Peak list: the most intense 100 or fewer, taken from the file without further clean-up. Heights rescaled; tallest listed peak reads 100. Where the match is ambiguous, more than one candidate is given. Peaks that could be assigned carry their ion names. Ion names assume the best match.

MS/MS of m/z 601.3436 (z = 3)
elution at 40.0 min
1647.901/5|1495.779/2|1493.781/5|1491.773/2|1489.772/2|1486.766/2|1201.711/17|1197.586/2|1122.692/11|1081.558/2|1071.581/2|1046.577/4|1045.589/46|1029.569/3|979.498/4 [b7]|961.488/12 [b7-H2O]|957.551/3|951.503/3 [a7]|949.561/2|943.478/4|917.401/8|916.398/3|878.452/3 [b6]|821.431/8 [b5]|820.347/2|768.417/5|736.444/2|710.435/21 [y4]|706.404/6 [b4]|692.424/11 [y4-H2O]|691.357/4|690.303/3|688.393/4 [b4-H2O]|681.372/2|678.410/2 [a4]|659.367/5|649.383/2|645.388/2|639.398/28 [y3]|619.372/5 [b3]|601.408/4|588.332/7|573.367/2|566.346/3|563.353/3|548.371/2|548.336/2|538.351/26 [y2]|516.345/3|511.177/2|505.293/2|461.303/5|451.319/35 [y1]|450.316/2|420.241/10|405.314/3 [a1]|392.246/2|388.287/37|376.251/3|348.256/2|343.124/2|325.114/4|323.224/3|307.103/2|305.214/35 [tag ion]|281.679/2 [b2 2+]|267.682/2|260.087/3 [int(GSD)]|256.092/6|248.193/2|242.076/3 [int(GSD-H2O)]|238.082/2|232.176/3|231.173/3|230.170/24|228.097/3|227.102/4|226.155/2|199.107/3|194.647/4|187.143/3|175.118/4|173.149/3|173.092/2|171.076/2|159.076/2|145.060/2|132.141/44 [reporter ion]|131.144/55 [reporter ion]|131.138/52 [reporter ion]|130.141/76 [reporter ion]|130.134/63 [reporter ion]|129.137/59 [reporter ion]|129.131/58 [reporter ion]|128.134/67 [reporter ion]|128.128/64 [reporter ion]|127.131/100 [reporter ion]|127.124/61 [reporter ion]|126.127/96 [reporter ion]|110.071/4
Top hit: K(tmtpro)EGSDGTLATSK(tmtpro)
Conf.: probable, 85%
Alternatives: (tmtpro)-KEGSDGTLATSK(tmtpro) (unlikely, 10%)
The peaks do not settle the modification site.
Precursor error: +0.6 ppm; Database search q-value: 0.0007; Protein: Signal recognition particle receptor subunit alpha (Srpra, Q9DBG7); Residues: 174-185; Species: Mus musculus; Precursor neutral mass: 1801.009 Da

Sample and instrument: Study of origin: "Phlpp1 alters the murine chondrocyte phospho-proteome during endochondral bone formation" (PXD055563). The material is from Mus musculus. The sample: material: chondrocytes; extract: total protein (unenriched); fraction: 10. Enzyme used for proteolysis: trypsin. MS instrument: Orbitrap Fusion Lumos.